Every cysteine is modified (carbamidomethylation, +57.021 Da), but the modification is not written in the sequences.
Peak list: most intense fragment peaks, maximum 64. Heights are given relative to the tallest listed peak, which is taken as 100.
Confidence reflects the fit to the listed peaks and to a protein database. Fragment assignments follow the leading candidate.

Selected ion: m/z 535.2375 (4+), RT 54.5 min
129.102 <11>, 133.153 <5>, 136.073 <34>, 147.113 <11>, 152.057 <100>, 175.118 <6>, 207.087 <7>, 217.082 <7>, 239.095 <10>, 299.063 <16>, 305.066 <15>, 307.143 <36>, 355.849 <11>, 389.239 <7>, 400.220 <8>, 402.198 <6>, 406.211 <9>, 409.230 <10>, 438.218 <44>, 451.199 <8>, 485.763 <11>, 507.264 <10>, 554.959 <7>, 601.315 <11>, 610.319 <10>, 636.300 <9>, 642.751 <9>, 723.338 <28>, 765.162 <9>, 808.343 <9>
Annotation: y1 (147.113), y2 (307.143), y3 (406.211), y4 (507.264), y5 (636.300), y6 (723.338), b2 (305.066), b7^2+ (451.199), y1-H2O (129.102), b2-H3PO4 (207.087), b7-H3PO4^2+ (402.198), b11-H2O^2+ (642.751)
Rank 1: HS[Phospho]PIKEEPCGSLSETVCK
Est. probability: 90%
Competing matches: none close
Mods: phosphorylation on S2 | Precursor mass error: -0.6 ppm | Bond coverage: 8 of 17 | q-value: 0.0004 | Protein match: Male-specific lethal 1 homolog (MSL1, Q68DK7) | Neutral mass: 2136.921 Da | Order not shown by the fragments: H1-S2, P3-E7, P8-L12

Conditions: Sample: Homo sapiens. The sample: strain: Nalm-6; material: leukaemia cells isolated from co-culture; health: acute lymphoblastic leukaemia; medium: RPMI 1640 with 10% FBS; extract: phosphopeptides (TiO2 enrichment). The peptides come from proteins digested with trypsin. The spectra were recorded on Q Exactive.